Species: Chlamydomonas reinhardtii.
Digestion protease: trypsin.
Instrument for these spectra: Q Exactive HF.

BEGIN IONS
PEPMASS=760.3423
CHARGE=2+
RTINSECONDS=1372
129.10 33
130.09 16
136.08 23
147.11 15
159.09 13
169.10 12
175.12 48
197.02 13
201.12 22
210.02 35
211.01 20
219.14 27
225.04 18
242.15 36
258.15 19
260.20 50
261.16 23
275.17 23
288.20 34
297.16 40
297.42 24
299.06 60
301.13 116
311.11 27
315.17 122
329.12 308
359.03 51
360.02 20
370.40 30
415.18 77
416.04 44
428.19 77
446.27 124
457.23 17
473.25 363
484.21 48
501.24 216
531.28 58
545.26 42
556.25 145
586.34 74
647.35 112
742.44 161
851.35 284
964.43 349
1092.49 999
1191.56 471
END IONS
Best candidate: (fo)-YHVQIC(cam)GTTPC(cam)R
Certainty: 85%
Error: -0.5 ppm
Intensity explained: 60%
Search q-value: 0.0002
Protein match: NADH:ubiquinone oxidoreductase 24 kD subunit (CHLRE_10g450400v5, Q6V9B3)
Precursor neutral mass: 1518.670 Da
Order taken from the database: Y1-H2, G7-C11
Peak annotations: 136.08 (imm(Y)), 175.12 (y1), 242.15 (QI internal), 301.13 (a2), 311.11 (b2-H2O), 329.12 (b2), 415.18 (b6++), 428.19 (b3), 556.25 (b4), 851.35 (y7), 964.43 (y8), 1092.49 (y9), 1191.56 (y10)